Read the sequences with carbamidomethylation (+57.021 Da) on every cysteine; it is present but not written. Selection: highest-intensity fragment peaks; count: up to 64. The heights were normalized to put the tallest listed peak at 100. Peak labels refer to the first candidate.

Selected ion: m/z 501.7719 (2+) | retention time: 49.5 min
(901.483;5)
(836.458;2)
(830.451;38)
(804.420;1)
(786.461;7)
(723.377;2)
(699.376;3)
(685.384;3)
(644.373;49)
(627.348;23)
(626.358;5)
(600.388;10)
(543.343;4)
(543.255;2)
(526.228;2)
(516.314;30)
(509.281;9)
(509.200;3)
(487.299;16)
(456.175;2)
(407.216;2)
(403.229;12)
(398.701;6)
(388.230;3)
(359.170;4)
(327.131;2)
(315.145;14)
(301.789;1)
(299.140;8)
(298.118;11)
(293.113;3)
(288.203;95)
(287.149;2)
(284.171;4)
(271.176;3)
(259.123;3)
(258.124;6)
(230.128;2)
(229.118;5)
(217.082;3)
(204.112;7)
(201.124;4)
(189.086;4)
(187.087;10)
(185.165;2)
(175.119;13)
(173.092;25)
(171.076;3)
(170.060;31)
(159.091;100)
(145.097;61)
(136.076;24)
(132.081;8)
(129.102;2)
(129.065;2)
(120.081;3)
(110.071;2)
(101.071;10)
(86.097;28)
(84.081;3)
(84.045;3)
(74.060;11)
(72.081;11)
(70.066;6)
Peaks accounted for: y1 +R 175.12; y2 +I 288.20; y3 +D 403.23; y4 +L 516.31; y5 +Q 644.37; y6 +W 830.45; y7 +A 901.48; b2 +TA 173.09; b3 +W 359.17; y2-NH3 271.18; y5-H2O 626.36; y5-NH3 627.35; y6-NH3++ 407.22; a1 74.06; a2 145.10; internal LD-CO 201.12; internal LD 229.12; internal AW-CO 230.13; internal AW 258.12; internal WQ-CO 287.15; internal WQ 315.15; internal WQLD 543.26; imm Q-NH3 84.05; imm L/I 86.10; imm Q 101.07; imm W 159.09
Best match: TAWQLDIR [99%]
Mods: none
Monoisotopic mass: 1001.5294 Da
Source protein: DNA replication licensing factor MCM6 (SMACR_07160, A0A8S8ZTQ8)
Measured neutral mass: 1001.529 Da

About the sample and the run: Species of origin: Sordaria macrospora. Recorded for this sample: strain: R19027 (wild type); genotype: wild type; genome: PRJNA391581; material: mycelium; time: 7 days; medium: BMM liquid medium; method: trypsin digestion, pH 8. Proteins were proteolysed with trypsin.